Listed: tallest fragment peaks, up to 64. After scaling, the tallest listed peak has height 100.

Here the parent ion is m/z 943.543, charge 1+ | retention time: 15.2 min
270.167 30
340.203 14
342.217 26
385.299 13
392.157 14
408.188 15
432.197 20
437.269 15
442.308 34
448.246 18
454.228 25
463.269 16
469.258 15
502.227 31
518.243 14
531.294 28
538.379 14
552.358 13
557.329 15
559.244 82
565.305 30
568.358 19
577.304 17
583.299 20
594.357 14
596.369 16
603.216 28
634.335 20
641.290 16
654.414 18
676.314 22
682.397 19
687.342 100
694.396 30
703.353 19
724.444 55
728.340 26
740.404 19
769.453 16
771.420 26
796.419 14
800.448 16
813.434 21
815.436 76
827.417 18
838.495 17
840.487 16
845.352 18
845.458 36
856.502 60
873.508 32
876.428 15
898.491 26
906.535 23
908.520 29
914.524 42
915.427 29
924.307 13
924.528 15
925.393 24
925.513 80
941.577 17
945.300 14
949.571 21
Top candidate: KKKGPNANS (confidence 0.99)
Chemical formula: C39H70N14O13
Calculated mass: 942.5247 Da
Backbone bonds with an ion: 6 of 8
From protein: Ubiquitin-like FUBI-ribosomal protein eS30 fusion protein (FAU, P62861)
Position in protein: 125-133
Labelled peaks:
270.167 30 (?)
340.203 14 (?)
342.217 26 (?)
385.299 13 (b3+)
392.157 14 (?)
408.188 15 (?)
432.197 20 (?)
437.269 15 (?)
442.308 34 (b4+)
448.246 18 (?)
454.228 25 (?)
463.269 16 (?)
469.258 15 (?)
502.227 31 (y5+)
518.243 14 (?)
531.294 28 (?)
538.379 14 (?)
552.358 13 (?)
557.329 15 (?)
559.244 82 (y6+)
565.305 30 (?)
568.358 19 (?)
577.304 17 (?)
583.299 20 (?)
594.357 14 (?)
596.369 16 (?)
603.216 28 (?)
634.335 20 (?)
641.290 16 (?)
654.414 18 (?)
676.314 22 (?)
682.397 19 (?)
687.342 100 (y7+)
694.396 30 (?)
703.353 19 (?)
724.444 55 (b7+)
728.340 26 (?)
740.404 19 (?)
769.453 16 (?)
771.420 26 (?)
796.419 14 (?)
800.448 16 (?)
813.434 21 (?)
815.436 76 (y8+)
827.417 18 (?)
838.495 17 (b8+)
840.487 16 (?)
845.352 18 (?)
845.458 36 (?)
856.502 60 (?)
873.508 32 (?)
876.428 15 (?)
898.491 26 (?)
906.535 23 (?)
908.520 29 (?)
914.524 42 (?)
915.427 29 (?)
924.307 13 (?)
924.528 15 (?)
925.393 24 (?)
925.513 80 (precursor-H2O+)
941.577 17 (?)
945.300 14 (?)
949.571 21 (?)

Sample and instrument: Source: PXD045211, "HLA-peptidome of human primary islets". The biological material was derived from Homo sapiens. The study asks how interferon-alpha changes the HLA class I peptide repertoire presented by pancreatic beta cells, relevant to type 1 diabetes. This dataset holds the validation arm: HLA-I-bound peptides eluted from untreated primary human islet preparations from two non-diabetic donors, each injected twice. The workflow contained no protease digestion step. Mass spectrometer: timsTOF SCP.